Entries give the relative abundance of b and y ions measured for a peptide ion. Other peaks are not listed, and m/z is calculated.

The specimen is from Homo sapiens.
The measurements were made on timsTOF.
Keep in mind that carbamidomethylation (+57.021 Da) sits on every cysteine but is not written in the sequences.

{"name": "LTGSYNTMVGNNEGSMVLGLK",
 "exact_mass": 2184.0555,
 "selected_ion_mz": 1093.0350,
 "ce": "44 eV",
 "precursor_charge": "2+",
 "peaks": [[272.1605, 500, "b3"], [317.2183, 880, "y3"], [522.2559, 630, "b5"], [529.3708, 460, "y5"], [636.2988, 1000, "b6"], [660.4113, 850, "y6"], [737.3464, 580, "b7"], [804.4648, 580, "y8"], [868.3869, 240, "b8"], [967.4553, 430, "b9"], [1138.5198, 580, "b11"], [1218.6147, 540, "y12"], [1317.6831, 280, "y13"], [1448.7236, 500, "y14"]]}

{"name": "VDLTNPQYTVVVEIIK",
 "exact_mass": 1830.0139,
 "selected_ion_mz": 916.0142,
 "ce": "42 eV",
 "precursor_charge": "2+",
 "peaks": [[328.1867, 703, "b3"], [373.2809, 399, "y3"], [429.2344, 848, "b4"], [502.3235, 570, "y4"], [543.2773, 1000, "b5"], [601.3920, 519, "y5"], [640.3301, 310, "b6"], [700.4603, 342, "y6"], [768.3887, 449, "b7"], [799.5287, 646, "y7"], [900.5764, 354, "y8"], [1032.4996, 304, "b9"], [1063.6398, 557, "y9"], [1191.6984, 639, "y10"], [1230.6365, 348, "b11"], [1288.7511, 424, "y11"], [1402.7941, 184, "y12"], [1503.8417, 228, "y13"]]}

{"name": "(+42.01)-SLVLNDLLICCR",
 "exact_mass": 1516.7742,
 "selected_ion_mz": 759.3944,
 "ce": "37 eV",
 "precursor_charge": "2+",
 "peaks": [[243.1339, 116, "b2"], [335.1496, 162, "y2"], [342.2024, 587, "b3"], [455.2864, 222, "b4"], [495.1802, 597, "y3"], [569.3293, 167, "b5"], [608.2643, 336, "y4"], [684.3563, 1000, "b6"], [721.3484, 452, "y5"], [797.4404, 213, "b7"], [834.4324, 365, "y6"], [910.5244, 142, "b8"], [949.4594, 111, "y7"], [1063.5023, 283, "y8"], [1176.5864, 227, "y9"], [1275.6548, 128, "y10"]]}

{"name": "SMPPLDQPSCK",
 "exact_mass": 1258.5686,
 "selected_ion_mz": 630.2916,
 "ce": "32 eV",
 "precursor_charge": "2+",
 "peaks": [[307.1435, 1000, "y2"], [394.1755, 941, "y3"], [491.2282, 541, "y4"], [619.2868, 635, "y5"], [734.3138, 506, "y6"], [847.3978, 882, "y7"], [944.4506, 800, "y8"], [1041.5034, 882, "y9"], [1113.4703, 977, "b10"]]}

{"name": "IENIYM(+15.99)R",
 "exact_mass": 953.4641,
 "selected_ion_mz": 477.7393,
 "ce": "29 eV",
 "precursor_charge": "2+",
 "peaks": [[243.1339, 1000, "b2"], [357.1768, 869, "b3"], [485.2177, 592, "y3"], [598.3018, 546, "y4"], [712.3447, 961, "y5"], [841.3873, 662, "y6"]]}